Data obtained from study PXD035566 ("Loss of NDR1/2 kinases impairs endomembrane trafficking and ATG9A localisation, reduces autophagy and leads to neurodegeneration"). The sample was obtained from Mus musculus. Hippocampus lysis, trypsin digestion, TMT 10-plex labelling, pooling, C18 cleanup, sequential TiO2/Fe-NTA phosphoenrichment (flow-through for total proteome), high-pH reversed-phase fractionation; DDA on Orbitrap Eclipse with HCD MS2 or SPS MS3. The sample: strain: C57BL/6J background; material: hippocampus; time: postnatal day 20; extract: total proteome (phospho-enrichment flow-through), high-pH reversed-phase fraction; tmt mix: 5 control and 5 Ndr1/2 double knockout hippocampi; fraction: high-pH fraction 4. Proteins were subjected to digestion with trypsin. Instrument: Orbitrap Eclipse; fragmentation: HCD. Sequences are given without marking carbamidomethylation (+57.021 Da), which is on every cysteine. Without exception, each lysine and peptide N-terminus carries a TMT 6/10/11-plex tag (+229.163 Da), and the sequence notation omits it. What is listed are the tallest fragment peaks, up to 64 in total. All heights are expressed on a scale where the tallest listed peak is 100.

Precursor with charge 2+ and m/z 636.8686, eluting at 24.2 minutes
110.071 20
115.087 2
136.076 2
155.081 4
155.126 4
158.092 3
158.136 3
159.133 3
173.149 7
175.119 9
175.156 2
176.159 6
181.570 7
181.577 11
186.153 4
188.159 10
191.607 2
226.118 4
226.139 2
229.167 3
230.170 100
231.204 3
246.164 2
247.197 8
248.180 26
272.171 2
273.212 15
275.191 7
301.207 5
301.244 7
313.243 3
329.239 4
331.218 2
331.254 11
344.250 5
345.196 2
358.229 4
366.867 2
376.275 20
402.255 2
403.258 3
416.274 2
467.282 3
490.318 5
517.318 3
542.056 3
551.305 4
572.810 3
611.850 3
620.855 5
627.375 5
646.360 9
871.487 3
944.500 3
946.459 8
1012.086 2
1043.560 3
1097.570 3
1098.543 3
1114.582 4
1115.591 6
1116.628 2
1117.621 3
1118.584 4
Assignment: VSTEHNK
P(correct): 98%
Mass error: -1.0 ppm
Matched intensity: 41%
Bonds covered: 6 of 6
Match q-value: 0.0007
Protein match: Neurofibromin (Nf1, Q04690)
Species: Mus musculus
Precursor neutral mass: 1271.723 Da
Fragment ions: 230.170 [whole tag], 376.275 [y1], 110.071 [Imm-H], 646.360 [b4], 301.244 [a1], 490.318 [y2], 627.375 [y3], 329.239 [b1], 944.500 [y6], 517.318 [b3], 416.274 [b2]